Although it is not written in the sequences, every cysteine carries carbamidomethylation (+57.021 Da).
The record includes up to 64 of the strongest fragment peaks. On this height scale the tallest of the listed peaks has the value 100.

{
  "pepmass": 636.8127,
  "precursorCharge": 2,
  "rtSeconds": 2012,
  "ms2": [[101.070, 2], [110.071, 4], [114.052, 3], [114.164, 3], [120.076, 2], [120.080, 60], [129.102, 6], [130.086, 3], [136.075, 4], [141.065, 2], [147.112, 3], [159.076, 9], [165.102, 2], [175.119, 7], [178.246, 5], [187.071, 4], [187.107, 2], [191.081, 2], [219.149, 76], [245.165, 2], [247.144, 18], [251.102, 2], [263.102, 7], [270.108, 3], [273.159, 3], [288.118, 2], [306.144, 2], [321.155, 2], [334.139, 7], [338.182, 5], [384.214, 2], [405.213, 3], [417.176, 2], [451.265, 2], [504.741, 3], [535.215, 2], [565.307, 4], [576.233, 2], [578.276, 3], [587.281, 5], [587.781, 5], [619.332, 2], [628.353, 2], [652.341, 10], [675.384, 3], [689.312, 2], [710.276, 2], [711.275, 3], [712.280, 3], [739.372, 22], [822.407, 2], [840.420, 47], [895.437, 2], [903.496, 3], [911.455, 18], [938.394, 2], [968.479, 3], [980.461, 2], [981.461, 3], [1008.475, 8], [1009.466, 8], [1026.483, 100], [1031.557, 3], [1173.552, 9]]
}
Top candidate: VFN(deam)ATSSNIYR, probability 99%
Mods: deamidation on N3
Calculated mass: 1271.6146 Da
Mass error: -3.0 ppm
Share of listed intensity explained: 83%
Bonds covered: 10 of 10
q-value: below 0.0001
Order not shown by the fragments: none
Ions assigned:
m/z 175.12: y1
m/z 338.18: y2
m/z 451.27: y3
m/z 565.31: y4
m/z 652.34: y5
m/z 739.37: y6
m/z 840.42: y7
m/z 911.46: y8
m/z 1026.48: y9
m/z 1173.55: y10
m/z 587.28: y10(2+)
m/z 247.14: b2
m/z 321.16: y2-NH3
m/z 822.41: y7-H2O
m/z 1008.48: y9-H2O
m/z 1009.47: y9-NH3
m/z 504.74: y9-H2O(2+)
m/z 578.28: y10-H2O(2+)
m/z 219.15: a2
m/z 159.08: int(N(deam)A-CO)
m/z 187.07: int(N(deam)A)
m/z 263.10: int(FN(deam))
m/z 270.11: int(N(deam)AT-H2O)
m/z 288.12: int(N(deam)AT)
m/z 334.14: int(FN(deam)A)
m/z 120.08: immonium F
m/z 136.08: immonium Y
m/z 587.78: y10(2+) isotope

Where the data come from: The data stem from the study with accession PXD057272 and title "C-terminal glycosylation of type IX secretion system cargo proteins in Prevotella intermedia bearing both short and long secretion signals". Sample source (organism): Prevotella intermedia ATCC 25611 = DSM 20706. Sample details: strain: ATCC 25611; medium: brain-heart infusion and tryptic soy broth with hemin, vitamin K and cysteine; time: 24 h growth. Enzymatic digestion was performed using trypsin. Spectra from Orbitrap Fusion Lumos, fragmentation method HCD.